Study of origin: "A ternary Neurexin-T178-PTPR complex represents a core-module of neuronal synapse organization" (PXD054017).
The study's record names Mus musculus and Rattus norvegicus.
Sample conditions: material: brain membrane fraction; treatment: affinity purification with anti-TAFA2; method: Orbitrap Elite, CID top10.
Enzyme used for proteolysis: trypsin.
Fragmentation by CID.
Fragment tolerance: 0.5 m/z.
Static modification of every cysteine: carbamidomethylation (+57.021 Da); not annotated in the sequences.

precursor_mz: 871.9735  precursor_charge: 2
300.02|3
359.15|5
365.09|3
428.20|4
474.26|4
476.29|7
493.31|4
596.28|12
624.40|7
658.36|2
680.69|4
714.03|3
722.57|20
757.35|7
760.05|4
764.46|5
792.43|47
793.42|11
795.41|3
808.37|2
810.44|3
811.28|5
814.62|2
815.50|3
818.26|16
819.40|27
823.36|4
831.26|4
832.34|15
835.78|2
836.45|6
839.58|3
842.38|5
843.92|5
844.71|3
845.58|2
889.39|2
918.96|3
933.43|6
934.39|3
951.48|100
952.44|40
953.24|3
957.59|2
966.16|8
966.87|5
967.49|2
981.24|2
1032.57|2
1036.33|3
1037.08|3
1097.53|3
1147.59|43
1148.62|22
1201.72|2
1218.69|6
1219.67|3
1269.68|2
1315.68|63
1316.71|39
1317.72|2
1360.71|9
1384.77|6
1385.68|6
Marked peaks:
359.15 y3
474.26 y4
757.35 y7
951.48 y9
476.29 y9++
1147.59 y11
1218.69 y12
1315.68 y13
658.36 y13++
722.57 y14++
815.50 y16++
300.02 b3
428.20 b4
596.28 b6
792.43 b8
889.39 b9
1269.68 b13
1384.77 b14
836.45 y8-H2O
933.43 y9-H2O
1032.57 y10-H2O
764.46 a8
793.42 b8 isotope
952.44 y9 isotope
1148.62 y11 isotope
1219.67 y12 isotope
1316.71 y13 isotope
1385.68 b14 isotope
Proposed peptide: LGEKPAPVPPPGEDALR
Confidence in the match: confident, 99%
Alternatives: none
Modifications: none; Error: -2.2 ppm; Explained intensity: 73%; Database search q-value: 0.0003; Observed mass: 1741.932 Da; Residues whose order the peaks leave open: G2-E3, P7-V8, P11-E13, A15-R17